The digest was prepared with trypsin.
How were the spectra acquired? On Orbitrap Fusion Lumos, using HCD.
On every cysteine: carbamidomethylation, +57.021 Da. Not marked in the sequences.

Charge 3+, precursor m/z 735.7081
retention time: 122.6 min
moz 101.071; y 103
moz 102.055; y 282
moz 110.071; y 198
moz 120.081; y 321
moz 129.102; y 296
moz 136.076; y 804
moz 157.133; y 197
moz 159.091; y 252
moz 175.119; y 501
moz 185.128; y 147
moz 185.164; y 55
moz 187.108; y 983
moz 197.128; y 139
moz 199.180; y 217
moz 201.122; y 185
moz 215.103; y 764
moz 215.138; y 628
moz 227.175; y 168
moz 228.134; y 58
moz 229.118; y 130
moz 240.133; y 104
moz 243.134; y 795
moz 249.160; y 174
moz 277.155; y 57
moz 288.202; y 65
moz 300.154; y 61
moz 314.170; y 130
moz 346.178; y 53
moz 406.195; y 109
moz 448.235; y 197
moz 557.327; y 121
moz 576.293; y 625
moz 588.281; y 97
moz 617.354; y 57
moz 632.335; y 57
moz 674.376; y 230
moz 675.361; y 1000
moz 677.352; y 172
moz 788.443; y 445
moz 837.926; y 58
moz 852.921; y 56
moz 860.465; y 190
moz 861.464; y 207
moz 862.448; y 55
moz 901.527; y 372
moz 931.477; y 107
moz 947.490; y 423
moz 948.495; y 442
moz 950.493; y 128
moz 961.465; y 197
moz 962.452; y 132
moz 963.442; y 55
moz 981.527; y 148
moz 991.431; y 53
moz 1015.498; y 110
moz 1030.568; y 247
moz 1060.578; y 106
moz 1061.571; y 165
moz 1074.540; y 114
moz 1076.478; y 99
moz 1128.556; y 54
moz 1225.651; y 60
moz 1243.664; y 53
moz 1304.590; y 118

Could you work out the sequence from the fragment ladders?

Precursor m/z 735.7081, charge 3+, neutral mass 2204.102 Da.

Starting from water plus a proton (19.018), the y series reads from the C-terminus:
y1 175.119: +156.101 = R
y2 288.202: +113.083 = L/I
y3 448.235: +160.033 = C(+57.02)
y4 576.293: +128.058 = Q
y5 675.361: +99.068 = V
y6 788.443: +113.082 = L/I
y7 901.527: +113.084 = L/I
y8 1030.568: +129.041 = E
y10 1243.664: +213.096 = maybe N + V; order not shown
The last y ion falls 961.45 short of MH+, which corresponds to a gap that this step does not resolve

b ladder, starting at 1.007 for a proton, read from the N-terminus:
b2 215.103: +214.096 = maybe D + V; order not shown
b3 314.170: +99.067 = V
b? 962.452: +648.282 = a gap that this step does not resolve
b? 1076.478: +114.026 = N
b? 1304.590: +228.112 = maybe D + L/I, or E + V, or M + P; order not shown

Given the precursor mass, the b ion at 1076.478 and the y ion at 1030.568 break bonds that are 99.07 apart: V

So far the sequence reads (214.096 Da)V(648.282 Da)NVELLVQCLR, with masses in place of the unread parts. L stands for leucine or isoleucine, which have the same mass.

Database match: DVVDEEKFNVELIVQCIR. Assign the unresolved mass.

DV accounts for the 214.096 gap (calc. 214.095).
DEEKF accounts for the 648.282 gap (calc. 648.276).
Its calculated mass is 2204.115 Da, and the precursor gives 2204.102.

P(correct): 0.99
Interpreted peaks:
675.361	y5
187.108	a2
243.134	internal EL
215.103	b2
215.138	internal EL-CO
576.293	y4
175.119	y1
788.443	y6
901.527	y7
120.081	immonium F
102.055	immonium E
1030.568	y8
199.180	internal LI-CO
448.235	y3
201.122	internal VE-CO
227.175	internal LI
962.452	b8
229.118	internal VE
314.170	b3
1304.590	b11
101.071	immonium Q
1076.478	b9
588.281	b10(2+)
288.202	y2
1225.651	y10-H2O
228.134	internal VQ
1243.664	y10